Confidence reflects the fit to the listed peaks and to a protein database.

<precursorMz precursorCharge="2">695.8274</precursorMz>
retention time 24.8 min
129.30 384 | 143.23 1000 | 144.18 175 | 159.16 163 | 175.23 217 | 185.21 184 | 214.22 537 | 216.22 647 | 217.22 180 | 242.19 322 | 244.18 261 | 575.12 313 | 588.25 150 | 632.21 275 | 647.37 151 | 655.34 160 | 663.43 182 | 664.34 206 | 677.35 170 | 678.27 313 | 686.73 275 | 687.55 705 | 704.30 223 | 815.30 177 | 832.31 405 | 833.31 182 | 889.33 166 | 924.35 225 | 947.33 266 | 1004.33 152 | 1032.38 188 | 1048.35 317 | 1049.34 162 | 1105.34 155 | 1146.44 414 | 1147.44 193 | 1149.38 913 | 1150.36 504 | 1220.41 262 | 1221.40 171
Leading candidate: [Carbamidomethyl]-IATTDQEAEAER (confidence 0.75); or anything else (confidence 0.25)
Measured neutral mass: 1389.640 Da
Fragment ions: 143.23 [a1], 175.23 [y1], 214.22 [a2], 242.19 [b2], 575.12 [y5], 686.73 [precursor-H2O++], 704.30 [y6], 815.30 [y7-NH3], 832.31 [y7], 833.31 [y7 iso1], 947.33 [y8], 1048.35 [y9], 1049.34 [y9 iso1], 1149.38 [y10], 1150.36 [y10 iso1], 1220.41 [y11], 1221.40 [y11 iso1]

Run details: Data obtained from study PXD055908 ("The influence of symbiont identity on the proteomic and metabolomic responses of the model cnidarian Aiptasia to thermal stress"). Sample source (organism): Exaiptasia diaphana. Experimental condition: material: host tissue fraction (symbionts removed). The proteins underwent trypsin digestion. Acquired on Orbitrap Fusion Lumos with HCD. Expect fragment mass errors of up to 0.5 m/z.